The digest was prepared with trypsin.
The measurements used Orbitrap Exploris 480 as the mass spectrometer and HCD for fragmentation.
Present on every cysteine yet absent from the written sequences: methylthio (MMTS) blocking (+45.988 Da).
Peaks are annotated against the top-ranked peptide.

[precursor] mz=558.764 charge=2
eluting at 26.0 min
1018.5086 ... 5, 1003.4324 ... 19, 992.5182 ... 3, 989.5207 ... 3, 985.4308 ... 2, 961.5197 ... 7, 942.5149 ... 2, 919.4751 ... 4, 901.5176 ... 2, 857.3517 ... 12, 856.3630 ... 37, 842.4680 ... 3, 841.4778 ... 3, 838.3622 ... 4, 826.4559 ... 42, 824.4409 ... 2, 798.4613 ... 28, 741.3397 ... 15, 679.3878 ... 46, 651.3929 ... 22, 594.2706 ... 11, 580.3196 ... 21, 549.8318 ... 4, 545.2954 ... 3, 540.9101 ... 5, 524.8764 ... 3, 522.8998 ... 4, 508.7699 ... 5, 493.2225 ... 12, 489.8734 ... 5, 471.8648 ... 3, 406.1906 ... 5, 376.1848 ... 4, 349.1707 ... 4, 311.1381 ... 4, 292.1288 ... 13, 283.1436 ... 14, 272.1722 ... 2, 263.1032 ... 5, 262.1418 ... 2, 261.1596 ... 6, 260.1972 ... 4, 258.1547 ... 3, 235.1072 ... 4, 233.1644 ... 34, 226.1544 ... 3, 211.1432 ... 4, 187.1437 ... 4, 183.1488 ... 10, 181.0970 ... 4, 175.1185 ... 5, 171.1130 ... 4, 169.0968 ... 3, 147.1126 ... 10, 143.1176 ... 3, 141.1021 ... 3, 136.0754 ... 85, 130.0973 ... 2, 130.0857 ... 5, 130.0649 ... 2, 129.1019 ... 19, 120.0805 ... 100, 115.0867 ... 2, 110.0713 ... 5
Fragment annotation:
y1 147.1126
y2 262.1418
y3 349.1707
y4 406.1906
y5 493.2225
y6 594.2706
y7 741.3397
y8 856.3630
y9 1003.4324
b2 261.1596
b3 376.1848
y1-H2O 129.1019
y1-NH3 130.0857
y8-H2O 838.3622
y9-H2O 985.4308
a2 233.1644
immonium F 120.0805
Suggested sequence: IFDFTSGSDK
Assignment confidence: 0.99
PTMs: none
Cleavages seen: 9 of 9
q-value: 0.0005
Observed mass: 1115.513 Da
Order not shown by the fragments: none